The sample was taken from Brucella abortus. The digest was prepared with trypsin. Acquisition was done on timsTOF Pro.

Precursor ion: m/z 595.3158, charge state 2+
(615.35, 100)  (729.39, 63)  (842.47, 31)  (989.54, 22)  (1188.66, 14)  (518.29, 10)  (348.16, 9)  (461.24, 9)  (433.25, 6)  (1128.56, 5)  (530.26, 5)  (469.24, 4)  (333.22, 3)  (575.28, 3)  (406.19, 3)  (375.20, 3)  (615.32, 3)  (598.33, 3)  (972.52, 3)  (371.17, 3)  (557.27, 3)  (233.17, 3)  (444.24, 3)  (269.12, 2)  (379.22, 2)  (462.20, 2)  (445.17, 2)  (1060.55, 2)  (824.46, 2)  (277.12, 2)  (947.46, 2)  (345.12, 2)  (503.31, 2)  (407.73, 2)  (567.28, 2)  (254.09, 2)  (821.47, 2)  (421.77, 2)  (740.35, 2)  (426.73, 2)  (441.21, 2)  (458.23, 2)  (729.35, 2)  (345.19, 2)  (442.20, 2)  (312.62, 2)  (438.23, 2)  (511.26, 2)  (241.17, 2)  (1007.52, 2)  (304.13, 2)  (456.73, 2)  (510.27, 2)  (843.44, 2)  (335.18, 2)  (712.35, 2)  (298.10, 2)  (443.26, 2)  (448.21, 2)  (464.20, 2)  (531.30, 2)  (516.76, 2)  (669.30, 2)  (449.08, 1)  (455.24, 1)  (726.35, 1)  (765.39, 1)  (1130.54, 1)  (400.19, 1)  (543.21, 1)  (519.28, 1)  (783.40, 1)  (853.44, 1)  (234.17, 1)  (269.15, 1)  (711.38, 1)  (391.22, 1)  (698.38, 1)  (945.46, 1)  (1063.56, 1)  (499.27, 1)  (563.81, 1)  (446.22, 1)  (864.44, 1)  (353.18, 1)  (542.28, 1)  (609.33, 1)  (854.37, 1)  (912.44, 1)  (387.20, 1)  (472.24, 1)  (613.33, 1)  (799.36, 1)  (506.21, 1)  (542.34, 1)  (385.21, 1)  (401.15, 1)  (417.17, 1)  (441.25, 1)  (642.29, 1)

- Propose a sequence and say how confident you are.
  AEFLNPGQSVK
Certainty: 0.99

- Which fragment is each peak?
  y6 at 615.35; y7 at 729.39; y8 at 842.47; y9 at 989.54; y5 at 518.29; b3 at 348.16; b4 at 461.24; internal PGQSV at 469.24; y3 at 333.22; b5 at 575.28; internal FLN at 375.20; y6-NH3 at 598.33; y9-NH3 at 972.52; b5-H2O at 557.27; y4-NH3 at 444.24; internal NPG at 269.12; y8-H2O at 824.46; internal EF at 277.12; y4-H2O at 443.26; y7-H2O at 711.38

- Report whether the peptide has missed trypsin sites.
  The peptide contains none.